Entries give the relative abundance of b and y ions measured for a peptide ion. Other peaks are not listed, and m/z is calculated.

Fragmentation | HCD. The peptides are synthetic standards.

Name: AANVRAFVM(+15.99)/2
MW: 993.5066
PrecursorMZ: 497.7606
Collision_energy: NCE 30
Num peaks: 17
143.0815 220 b2
166.0532 999 y1
257.1244 130 b3
265.1216 320 y2
356.1928 20 b4
365.7034 20 b7^2+
412.1901 30 y3
426.7234 30 y7^2+
462.2420 30 y8^2+
512.2939 90 b5
583.3311 80 b6
639.3283 240 y5
730.3995 410 b7
738.3967 150 y6
829.4679 669 b8
852.4396 440 y7
923.4767 40 y8

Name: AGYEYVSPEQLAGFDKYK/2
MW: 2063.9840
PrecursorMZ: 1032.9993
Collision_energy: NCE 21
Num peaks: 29
147.1128 40 y1
292.1292 80 b3
310.1761 70 y2
421.1718 110 b4
438.2711 150 y3
553.2980 100 y4
584.2351 330 b5
683.3035 549 b6
691.8512 70 y12^2+
700.3665 40 y5
757.3879 170 y6
770.3356 260 b7
822.9171 230 y14^2+
828.4250 170 y7
887.4384 110 y15^2+
941.5091 110 y8
959.9465 60 b17^2+
968.9700 150 y16^2+
996.4309 80 b9
997.4807 40 y17^2+
1069.5676 120 y9
1237.5735 100 b11
1295.6631 739 y11
1308.6107 60 b12
1382.6951 999 y12
1481.7634 220 y13
1512.7006 50 b14
1627.7275 60 b15
1644.8268 60 y14

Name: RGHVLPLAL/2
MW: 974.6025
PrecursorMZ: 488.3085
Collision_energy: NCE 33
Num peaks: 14
132.1019 110 y1
203.1390 130 y2
225.6322 40 b4^2+
282.1743 370 b5^2+
316.2231 10 y3
330.7007 300 b6^2+
351.1888 110 b3
387.2427 90 b7^2+
413.2758 100 y4
422.7612 20 b8^2+
450.2572 170 b4
563.3412 999 b5
773.4781 180 b7
844.5152 100 b8